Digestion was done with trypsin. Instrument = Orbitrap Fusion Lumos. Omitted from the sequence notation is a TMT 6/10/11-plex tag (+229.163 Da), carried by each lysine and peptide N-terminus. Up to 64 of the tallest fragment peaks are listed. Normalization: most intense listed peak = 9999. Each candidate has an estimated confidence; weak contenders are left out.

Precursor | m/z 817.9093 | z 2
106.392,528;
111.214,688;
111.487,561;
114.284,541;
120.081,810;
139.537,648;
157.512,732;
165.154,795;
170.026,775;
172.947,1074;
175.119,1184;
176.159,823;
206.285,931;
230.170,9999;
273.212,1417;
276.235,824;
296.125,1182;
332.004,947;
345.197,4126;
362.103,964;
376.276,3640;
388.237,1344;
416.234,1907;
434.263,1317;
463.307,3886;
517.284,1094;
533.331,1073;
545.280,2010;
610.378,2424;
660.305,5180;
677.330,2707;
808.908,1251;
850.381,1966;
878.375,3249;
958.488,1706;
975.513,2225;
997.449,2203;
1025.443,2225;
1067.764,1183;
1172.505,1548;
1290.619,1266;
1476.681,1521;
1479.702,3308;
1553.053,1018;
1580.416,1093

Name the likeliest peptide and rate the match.
DAEDW[Dioxidation]FFSK (fairly high)

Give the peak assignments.
376.276	y(1)
463.307	y(2)
610.378	y(3)
975.513	y(5)
1290.619	y(8)
345.197	b(1)
416.234	b(2)
545.280	b(3)
660.305	b(4)
878.375	b(5)
1025.443	b(6)
1172.505	b(7)
958.488	y(5)-NH3
388.237	a(2)
517.284	a(3)
850.381	a(5)
997.449	a(6)
808.908	prec-H2O++
120.081	F immonium
230.170	tag ion

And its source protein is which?
Keratin, type I cytoskeletal 17 (KRT17, Q04695, Homo sapiens), residues 270 to 278; number of other genes with the same peptide: 11.

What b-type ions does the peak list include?
b1, b2, b3, b4, b5, b6 and b7.

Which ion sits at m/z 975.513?
Assignment for m/z 975.513: y(5), i.e. the last 5 residues (WFFSK), charge 1+.

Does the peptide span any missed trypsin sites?
There are none.